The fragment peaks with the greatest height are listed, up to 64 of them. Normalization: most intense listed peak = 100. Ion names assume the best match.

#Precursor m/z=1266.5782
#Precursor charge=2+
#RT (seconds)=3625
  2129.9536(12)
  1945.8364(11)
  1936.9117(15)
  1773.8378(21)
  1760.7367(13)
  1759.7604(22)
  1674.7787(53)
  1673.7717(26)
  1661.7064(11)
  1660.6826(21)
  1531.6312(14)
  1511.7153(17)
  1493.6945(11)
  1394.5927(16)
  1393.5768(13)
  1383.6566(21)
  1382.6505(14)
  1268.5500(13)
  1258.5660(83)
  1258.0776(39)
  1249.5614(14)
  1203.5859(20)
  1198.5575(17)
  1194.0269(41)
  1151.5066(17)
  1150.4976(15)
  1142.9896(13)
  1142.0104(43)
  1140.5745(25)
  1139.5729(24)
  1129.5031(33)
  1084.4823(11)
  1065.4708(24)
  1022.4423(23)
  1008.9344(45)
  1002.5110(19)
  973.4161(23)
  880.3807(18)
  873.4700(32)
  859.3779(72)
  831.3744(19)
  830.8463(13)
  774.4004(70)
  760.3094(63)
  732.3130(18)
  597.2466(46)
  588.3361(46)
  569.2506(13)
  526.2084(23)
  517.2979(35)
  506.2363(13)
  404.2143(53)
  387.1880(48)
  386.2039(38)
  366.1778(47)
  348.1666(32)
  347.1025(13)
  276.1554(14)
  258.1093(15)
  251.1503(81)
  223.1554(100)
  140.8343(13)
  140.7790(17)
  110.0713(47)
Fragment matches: 276.16 y2 | 404.21 y3 | 517.30 y4 | 588.34 y5 | 774.40 y7 | 873.47 y8 | 1002.51 y9 | 1139.57 y10 | 1382.65 y12 | 1673.77 y14 | 251.15 b2 | 366.18 b3 | 526.21 b4 | 597.25 b5 | 760.31 b6 | 859.38 b7 | 1022.44 b8 | 1150.50 b9 | 1393.58 b11 | 386.20 y3-18 | 387.19 y3-17 | 1493.69 y13-17 | 348.17 b3-18 | 223.16 a2 | 569.25 a5 | 732.31 a6 | 258.11 int QE | 347.10 int DC(cam)A | 110.07 H immonium | 1140.57 y10 13C | 1151.51 b9 13C | 1383.66 y12 13C | 1674.78 y14 13C
Plausible peptides: {"HIDC(cam)AYVYQNEHEVGEAIQEK": "almost certain, 99%"}
Elemental formula: C109H162N30O38S; Calculated monoisotopic mass: 2531.1387 Da; Intensity explained: 63%; Backbone bonds with an ion: 16 of 20; Protein: Aldo-keto reductase family 1 member B10 (AKR1B10, O60218); Species: Homo sapiens; Residues whose order the peaks leave open: H1-I2, N10-E11, G15-E16, E20-K21

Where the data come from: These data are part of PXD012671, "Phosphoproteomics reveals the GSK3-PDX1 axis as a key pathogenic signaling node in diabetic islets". The study covers Homo sapiens and Mus musculus. Experimental condition: material: pancreatic islets. Protease: trypsin. Instrument = Q Exactive; fragmentation = HCD.